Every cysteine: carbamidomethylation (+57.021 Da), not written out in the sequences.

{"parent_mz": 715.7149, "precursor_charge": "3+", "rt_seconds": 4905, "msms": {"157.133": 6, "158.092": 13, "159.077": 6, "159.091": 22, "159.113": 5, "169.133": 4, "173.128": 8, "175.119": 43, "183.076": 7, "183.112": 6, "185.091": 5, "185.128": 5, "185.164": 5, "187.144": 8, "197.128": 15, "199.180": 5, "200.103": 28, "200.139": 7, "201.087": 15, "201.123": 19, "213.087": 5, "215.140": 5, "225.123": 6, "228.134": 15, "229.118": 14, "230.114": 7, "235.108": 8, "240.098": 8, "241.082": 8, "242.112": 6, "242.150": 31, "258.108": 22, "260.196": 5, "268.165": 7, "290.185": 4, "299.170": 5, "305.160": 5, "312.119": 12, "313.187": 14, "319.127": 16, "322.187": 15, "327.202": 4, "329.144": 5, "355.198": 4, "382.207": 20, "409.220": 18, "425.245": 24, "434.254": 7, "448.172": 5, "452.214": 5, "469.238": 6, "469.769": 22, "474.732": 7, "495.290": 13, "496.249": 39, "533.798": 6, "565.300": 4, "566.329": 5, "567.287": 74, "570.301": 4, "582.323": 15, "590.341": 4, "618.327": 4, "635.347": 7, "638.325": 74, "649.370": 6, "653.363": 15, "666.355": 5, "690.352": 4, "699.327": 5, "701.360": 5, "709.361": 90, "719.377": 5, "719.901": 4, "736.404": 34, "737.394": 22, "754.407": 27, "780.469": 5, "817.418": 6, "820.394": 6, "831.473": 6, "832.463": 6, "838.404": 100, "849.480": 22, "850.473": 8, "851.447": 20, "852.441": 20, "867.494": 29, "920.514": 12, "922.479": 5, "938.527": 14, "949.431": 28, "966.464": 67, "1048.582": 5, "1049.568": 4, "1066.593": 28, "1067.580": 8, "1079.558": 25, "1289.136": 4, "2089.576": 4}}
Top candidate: SPGINLATLAQLQEAAASSFR
Chance of being right: 99%
Modified residues: none
Elemental formula: C93H153N27O31
Calculated mass: 2144.1226 Da
Cleavages seen: 19 of 20
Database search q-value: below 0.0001
Taxon: Phaeodactylum tricornutum
Measured neutral mass: 2144.123 Da
Order not fixed by the main ion series: S1-P2
Explained peaks:
| m/z | ion |
|---|---|
| 175.119 | y_1+ |
| 322.187 | y_2+ |
| 409.220 | y_3+ |
| 496.249 | y_4+ |
| 567.287 | y_5+ |
| 638.325 | y_6+ |
| 709.361 | y_7+ |
| 838.404 | y_8+ |
| 966.464 | y_9+ |
| 1079.558 | y_10+ |
| 185.091 | b_2+ |
| 242.112 | b_3+ |
| 355.198 | b_4+ |
| 469.238 | b_5+ |
| 582.323 | b_6+ |
| 653.363 | b_7+ |
| 754.407 | b_8+ |
| 867.494 | b_9+ |
| 938.527 | b_10+ |
| 1066.593 | b_11+ |
| 158.092 | y_1-NH3+ |
| 305.160 | y_2-NH3+ |
| 820.394 | y_8-H2O+ |
| 949.431 | y_9-NH3+ |
| 474.732 | y_9-H2O++ |
| 452.214 | b_5-NH3+ |
| 565.300 | b_6-NH3+ |
| 635.347 | b_7-H2O+ |
| 736.404 | b_8-H2O+ |
| 849.480 | b_9-H2O+ |
| 850.473 | b_9-NH3+ |
| 920.514 | b_10-H2O+ |
| 1048.582 | b_11-H2O+ |
| 1049.568 | b_11-NH3+ |
| 327.202 | a_4+ |
| 157.133 | LA-CO internal |
| 159.077 | AS internal |
| 183.076 | EA-H2O internal |
| 185.128 | LA internal |
| 187.144 | TL-CO internal |
| 197.128 | TL-H2O internal |
| 200.103 | AQ internal |
| 200.139 | IN-CO internal |
| 201.087 | EA internal |
| 215.140 | TL internal |
| 228.134 | IN internal |
| 230.114 | AAS internal |
| 235.108 | SF internal |
| 240.098 | QE-H2O internal |
| 242.150 | QL internal |
| 258.108 | QE internal |
| 268.165 | PGI internal |
| 299.170 | NLA internal |
| 313.187 | LAQ internal |
| 329.144 | QEA internal |
| 382.207 | PGIN internal |
| 495.290 | PGINL internal |
| 566.329 | PGINLA internal |

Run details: Biological source: Phaeodactylum tricornutum. Recorded for this sample: material: cells. Enzyme: trypsin. Data acquired on Q Exactive Plus.